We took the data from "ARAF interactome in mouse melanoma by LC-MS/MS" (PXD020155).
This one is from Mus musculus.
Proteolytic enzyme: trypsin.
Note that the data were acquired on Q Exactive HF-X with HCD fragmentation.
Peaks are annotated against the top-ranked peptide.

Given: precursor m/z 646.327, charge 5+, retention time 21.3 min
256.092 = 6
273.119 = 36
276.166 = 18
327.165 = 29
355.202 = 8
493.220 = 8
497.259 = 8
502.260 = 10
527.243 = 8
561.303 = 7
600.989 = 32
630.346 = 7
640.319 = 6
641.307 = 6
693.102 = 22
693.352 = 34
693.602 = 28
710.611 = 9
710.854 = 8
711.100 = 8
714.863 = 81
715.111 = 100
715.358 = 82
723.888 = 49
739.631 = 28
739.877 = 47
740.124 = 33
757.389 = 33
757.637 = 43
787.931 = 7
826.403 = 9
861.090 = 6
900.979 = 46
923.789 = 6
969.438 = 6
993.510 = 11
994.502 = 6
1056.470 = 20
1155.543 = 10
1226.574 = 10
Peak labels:
276.166	y2
502.260	y4
630.346	y5
993.510	y8
497.259	y8++
561.303	y9++
723.888	y12++
787.931	y13++
900.979	y15++
600.989	y15+++
923.789	y24+++
273.119	b3
256.092	b3-NH3
1226.574	b23-NH3++
Possible identities: {"SNAVSPTRNEENGAPEKPVEKPHEKPETR": "strong"}
Calculated mass: 3226.5967 Da | Explained intensity: 27% | Bond coverage: 10 of 28 | Source protein: La-related protein 4 (Larp4, Q8BWW4) | Residues: 638-666 | Neutral mass: 3226.599 Da